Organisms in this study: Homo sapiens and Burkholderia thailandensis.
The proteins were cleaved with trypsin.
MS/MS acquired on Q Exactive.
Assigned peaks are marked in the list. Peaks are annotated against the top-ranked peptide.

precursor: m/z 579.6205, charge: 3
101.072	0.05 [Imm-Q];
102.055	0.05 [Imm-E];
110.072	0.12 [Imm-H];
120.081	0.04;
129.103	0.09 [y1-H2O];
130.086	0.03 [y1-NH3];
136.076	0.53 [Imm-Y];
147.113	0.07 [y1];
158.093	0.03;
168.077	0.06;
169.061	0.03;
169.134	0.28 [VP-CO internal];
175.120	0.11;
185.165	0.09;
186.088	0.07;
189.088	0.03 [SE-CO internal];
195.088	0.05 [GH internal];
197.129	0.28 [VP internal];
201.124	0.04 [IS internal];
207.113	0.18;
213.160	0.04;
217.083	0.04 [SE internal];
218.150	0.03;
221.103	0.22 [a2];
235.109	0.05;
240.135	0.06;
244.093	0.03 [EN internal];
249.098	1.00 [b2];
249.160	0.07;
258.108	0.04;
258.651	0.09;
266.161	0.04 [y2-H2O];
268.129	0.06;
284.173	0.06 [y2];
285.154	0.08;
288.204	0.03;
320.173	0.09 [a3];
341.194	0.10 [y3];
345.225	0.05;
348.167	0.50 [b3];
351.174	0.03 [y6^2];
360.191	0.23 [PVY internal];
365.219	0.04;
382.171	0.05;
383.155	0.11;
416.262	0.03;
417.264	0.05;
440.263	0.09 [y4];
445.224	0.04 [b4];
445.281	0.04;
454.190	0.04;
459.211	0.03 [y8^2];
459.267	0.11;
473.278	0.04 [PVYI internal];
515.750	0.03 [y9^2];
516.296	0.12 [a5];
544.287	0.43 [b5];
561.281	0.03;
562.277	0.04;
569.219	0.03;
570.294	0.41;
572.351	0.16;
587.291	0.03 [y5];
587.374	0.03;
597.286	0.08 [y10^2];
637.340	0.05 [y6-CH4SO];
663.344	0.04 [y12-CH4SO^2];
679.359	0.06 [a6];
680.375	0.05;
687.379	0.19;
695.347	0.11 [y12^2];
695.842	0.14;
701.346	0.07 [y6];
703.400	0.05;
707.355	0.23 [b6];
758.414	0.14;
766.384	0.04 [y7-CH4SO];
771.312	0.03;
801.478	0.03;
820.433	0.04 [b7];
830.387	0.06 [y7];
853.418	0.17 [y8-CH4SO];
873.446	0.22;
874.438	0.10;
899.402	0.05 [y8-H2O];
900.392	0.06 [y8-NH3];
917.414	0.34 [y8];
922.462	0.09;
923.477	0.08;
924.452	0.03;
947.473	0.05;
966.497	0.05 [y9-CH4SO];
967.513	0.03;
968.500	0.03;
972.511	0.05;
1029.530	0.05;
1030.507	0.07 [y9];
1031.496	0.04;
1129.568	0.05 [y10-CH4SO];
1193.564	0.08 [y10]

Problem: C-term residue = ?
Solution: It is lysine (K).

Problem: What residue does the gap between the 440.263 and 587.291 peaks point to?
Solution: The spacing of 147.028 matches methionine (M) with oxidation, whose residue mass is 147.035.

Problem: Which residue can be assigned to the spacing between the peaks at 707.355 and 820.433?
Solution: The match is leucine or isoleucine (L/I): gap 113.078, residue mass 113.084.

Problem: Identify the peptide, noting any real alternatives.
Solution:
- (pyro)-QHVPVYISENM(ox)VGHK, very high, 99%

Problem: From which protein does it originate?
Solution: Small ribosomal subunit protein uS19 (rpsS, Q2SU31, Burkholderia thailandensis), residues 56 to 70.

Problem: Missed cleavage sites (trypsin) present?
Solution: There are none.